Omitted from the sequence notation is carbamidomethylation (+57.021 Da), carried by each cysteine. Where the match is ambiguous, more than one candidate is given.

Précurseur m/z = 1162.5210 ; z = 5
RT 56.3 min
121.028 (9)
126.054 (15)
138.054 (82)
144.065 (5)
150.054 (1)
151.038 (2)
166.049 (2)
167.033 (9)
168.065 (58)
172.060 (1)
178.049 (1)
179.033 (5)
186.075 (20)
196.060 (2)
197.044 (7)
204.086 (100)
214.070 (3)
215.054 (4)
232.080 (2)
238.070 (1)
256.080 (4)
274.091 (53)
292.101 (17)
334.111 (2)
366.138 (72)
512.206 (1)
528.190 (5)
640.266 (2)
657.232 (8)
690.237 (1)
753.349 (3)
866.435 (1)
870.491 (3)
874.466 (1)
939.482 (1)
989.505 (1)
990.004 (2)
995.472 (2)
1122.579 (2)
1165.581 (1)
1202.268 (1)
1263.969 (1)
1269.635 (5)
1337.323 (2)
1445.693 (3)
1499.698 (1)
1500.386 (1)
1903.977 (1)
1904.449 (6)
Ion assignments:
870.491,y7
1122.579,y9
874.466,y15++
989.505,y17++
512.206,b5
640.266,b6
753.349,b7
866.435,b8
995.472,b9
1165.581,b11
138.054,oxonium HexNAc fragment
144.065,oxonium HexNAc fragment
168.065,oxonium HexNAc-2H2O
186.075,oxonium HexNAc-H2O
204.086,oxonium HexNAc
274.091,oxonium NeuAc-H2O
292.101,oxonium NeuAc
366.138,oxonium HexHexNAc
528.190,oxonium Hex2HexNAc
657.232,oxonium HexHexNAcNeuAc
1269.635,Y1+++
1337.323,Y2+++
990.004,y17++ M+1
Best match: GDTHTQILEGLSFN[Glycan:HexNAc4Hex5NeuAc2]LTELAEAQIHDGFQHLLR (0.90)
Calculated monoisotopic mass: 5807.5842 Da
Cleavages seen: 10 of 31
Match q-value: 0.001
Neutral mass: 5807.569 Da
Residues the ladder does not order: G1-T5, G10-L11, S12-L15, T16-E17, L18-I23, H24-D25, G26-R32

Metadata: The sample is from Equus caballus. 50 µg of each product digested by modified FASP (3K MWCO filter, DTT reduction, iodoacetamide alkylation) with trypsin or GluC for 16 h, C18 ZipTip desalting; LC-MS/MS on Q Exactive. The protein sample was treated with trypsin for digestion. Measured on Q Exactive.